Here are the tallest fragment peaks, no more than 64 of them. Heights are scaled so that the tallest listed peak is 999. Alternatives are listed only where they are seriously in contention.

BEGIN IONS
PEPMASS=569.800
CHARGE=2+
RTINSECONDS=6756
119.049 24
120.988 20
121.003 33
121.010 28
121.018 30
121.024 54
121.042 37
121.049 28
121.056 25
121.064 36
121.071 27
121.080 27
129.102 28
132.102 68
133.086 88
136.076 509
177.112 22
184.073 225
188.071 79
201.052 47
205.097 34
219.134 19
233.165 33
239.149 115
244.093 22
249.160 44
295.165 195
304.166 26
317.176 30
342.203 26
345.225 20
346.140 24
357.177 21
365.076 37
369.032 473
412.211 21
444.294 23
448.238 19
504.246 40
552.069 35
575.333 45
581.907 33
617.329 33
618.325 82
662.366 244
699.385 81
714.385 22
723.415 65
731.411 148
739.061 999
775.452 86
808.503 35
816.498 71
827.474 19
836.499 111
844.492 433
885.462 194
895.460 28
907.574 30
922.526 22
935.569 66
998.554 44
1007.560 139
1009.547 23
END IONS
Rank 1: ESFISMVIGR (confidence 90%)
PTMs: none; Chemical formula: C50H83N13O15S; Theoretical neutral mass: 1137.5852 Da; Share of listed intensity explained: 8%; Backbone bonds with an ion: 7 of 9; Species: Homo sapiens
Assignments: 345.225 = y3+; 346.140 = b3-H2O+; 444.294 = y4+; 575.333 = y5+; 662.366 = y6+; 775.452 = y7+; 922.526 = y8+; 1009.547 = y9+

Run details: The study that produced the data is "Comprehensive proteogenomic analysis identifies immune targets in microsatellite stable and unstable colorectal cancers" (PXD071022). Source species: Homo sapiens. The sample: material: primary tumor tissue (colon); clinical group: colorectal adenocarcinoma; extract: HLA class I peptides (W6/32 immunoprecipitation). Take into account that no protease digestion was applied to these peptides. Acquired on Orbitrap Ascend.